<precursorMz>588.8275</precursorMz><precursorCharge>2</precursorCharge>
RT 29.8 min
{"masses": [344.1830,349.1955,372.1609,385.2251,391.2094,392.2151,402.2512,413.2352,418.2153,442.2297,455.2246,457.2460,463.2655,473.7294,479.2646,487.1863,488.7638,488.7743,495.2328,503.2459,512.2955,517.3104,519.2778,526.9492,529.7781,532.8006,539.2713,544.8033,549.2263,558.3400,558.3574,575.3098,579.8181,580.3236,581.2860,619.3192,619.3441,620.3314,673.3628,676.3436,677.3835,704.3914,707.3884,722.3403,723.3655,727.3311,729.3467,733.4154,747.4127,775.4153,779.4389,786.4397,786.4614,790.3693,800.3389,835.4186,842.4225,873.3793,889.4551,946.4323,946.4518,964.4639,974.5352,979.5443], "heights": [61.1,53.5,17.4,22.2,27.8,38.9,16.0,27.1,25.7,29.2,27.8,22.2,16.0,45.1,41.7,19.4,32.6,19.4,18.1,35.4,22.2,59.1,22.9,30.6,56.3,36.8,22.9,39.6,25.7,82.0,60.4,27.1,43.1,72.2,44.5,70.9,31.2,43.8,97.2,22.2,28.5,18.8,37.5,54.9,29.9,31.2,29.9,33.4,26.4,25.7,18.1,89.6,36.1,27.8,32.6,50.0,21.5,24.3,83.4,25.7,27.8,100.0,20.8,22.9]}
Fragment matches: 402.25 (y3 +NLR); 558.34 (y5 +GV); 673.36 (y6 +D); 786.44 (y7 +L); 391.21 (b3 +AYR); 619.32 (b5 +LD); 676.34 (b6 +G); 775.42 (b7 +V); 889.46 (b8 +N); 385.23 (y3-NH3); 463.27 (y8-NH3 2+); 544.80 (y9-NH3 2+); 747.41 (a7); 579.82 (prec-H2O 2+); 580.32 (prec-NH3 2+)
Peptide: AYRLDGVNLR (99%)
Mods: none | Matched intensity: 31% | Backbone bonds with an ion: 6 of 9 | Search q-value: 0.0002 | Source protein: Lactase/phlorizin hydrolase (LCT, E1BK89) | Position in protein: 1303-1312 | Protein's organism: Bos taurus | Measured neutral mass: 1175.640 Da | Order not fixed by the main ion series: A1-R3, L9-R10

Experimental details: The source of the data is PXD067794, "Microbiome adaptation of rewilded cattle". The specimen is from Bos taurus. Conditions of this sample: material: feces; setting: rewilded free-ranging herd, forest and coastal foraging; extract: microbial cell protein, in-gel tryptic digest. Peptides were produced with trypsin as the protease. The spectra were recorded on timsTOF Pro.